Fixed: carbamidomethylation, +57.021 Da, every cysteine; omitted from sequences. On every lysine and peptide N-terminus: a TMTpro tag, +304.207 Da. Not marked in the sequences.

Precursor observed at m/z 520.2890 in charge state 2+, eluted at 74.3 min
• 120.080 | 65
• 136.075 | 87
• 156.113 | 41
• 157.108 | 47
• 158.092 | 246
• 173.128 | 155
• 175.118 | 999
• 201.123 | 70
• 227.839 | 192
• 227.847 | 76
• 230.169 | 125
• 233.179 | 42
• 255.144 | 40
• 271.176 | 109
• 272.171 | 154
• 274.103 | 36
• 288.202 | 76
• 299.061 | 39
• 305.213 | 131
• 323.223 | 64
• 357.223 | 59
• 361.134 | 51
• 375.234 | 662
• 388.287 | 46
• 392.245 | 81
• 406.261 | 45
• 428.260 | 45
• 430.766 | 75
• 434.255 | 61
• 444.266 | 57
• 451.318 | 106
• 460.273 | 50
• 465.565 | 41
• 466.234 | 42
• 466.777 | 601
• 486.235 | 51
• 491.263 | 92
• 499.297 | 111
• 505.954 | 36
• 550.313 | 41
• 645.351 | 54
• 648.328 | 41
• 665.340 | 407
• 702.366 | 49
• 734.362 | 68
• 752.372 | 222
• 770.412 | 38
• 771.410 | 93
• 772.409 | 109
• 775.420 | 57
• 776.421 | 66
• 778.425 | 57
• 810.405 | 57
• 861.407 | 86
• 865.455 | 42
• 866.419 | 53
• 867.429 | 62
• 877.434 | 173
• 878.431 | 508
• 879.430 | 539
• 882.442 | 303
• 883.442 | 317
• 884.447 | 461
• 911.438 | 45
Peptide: STGDSLR
Conf.: very high, 99%
Formula: C36[13C]7H75N11[15N]2O16
Theoretical neutral mass: 1038.5630 Da
Precursor mass error: +0.4 ppm
Bond coverage: 5 of 6
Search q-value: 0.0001
From protein: Zinc finger protein 143 (ZNF143, P52747)
Protein's organism: Homo sapiens
Precursor neutral mass: 1038.563 Da
Order not shown by the fragments: T2-G3
Matched peaks:
• 120.080 | 65 ?
• 136.075 | 87 ?
• 156.113 | 41 ?
• 157.108 | 47 y1-H2O
• 158.092 | 246 y1-NH3
• 173.128 | 155 ?
• 175.118 | 999 y1
• 201.123 | 70 ?
• 227.839 | 192 ?
• 227.847 | 76 ?
• 230.169 | 125 ?
• 233.179 | 42 ?
• 255.144 | 40 ?
• 271.176 | 109 y2-NH3
• 272.171 | 154 ?
• 274.103 | 36 TGD internal
• 288.202 | 76 y2
• 299.061 | 39 ?
• 305.213 | 131 tag ion
• 323.223 | 64 ?
• 357.223 | 59 y3-H2O
• 361.134 | 51 TGDS internal
• 375.234 | 662 y3
• 388.287 | 46 ?
• 392.245 | 81 b1
• 406.261 | 45 ?
• 428.260 | 45 ?
• 430.766 | 75 ?
• 434.255 | 61 ?
• 444.266 | 57 ?
• 451.318 | 106 ?
• 460.273 | 50 ?
• 465.565 | 41 ?
• 466.234 | 42 ?
• 466.777 | 601 ?
• 486.235 | 51 ?
• 491.263 | 92 ?
• 499.297 | 111 ?
• 505.954 | 36 ?
• 550.313 | 41 b3
• 645.351 | 54 ?
• 648.328 | 41 y6
• 665.340 | 407 b4
• 702.366 | 49 ?
• 734.362 | 68 b5-H2O
• 752.372 | 222 b5
• 770.412 | 38 ?
• 771.410 | 93 ?
• 772.409 | 109 ?
• 775.420 | 57 ?
• 776.421 | 66 ?
• 778.425 | 57 ?
• 810.405 | 57 ?
• 861.407 | 86 ?
• 865.455 | 42 b6
• 866.419 | 53 ?
• 867.429 | 62 ?
• 877.434 | 173 ?
• 878.431 | 508 ?
• 879.430 | 539 ?
• 882.442 | 303 ?
• 883.442 | 317 ?
• 884.447 | 461 ?
• 911.438 | 45 ?

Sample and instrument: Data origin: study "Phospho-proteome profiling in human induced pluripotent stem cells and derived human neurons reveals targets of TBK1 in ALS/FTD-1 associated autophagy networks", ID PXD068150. Organism of origin: Homo sapiens. Sample conditions: method: TMTpro 18-plex, Orbitrap HCD MS2. Proteins were cut into peptides with trypsin. The fragmentation method was HCD.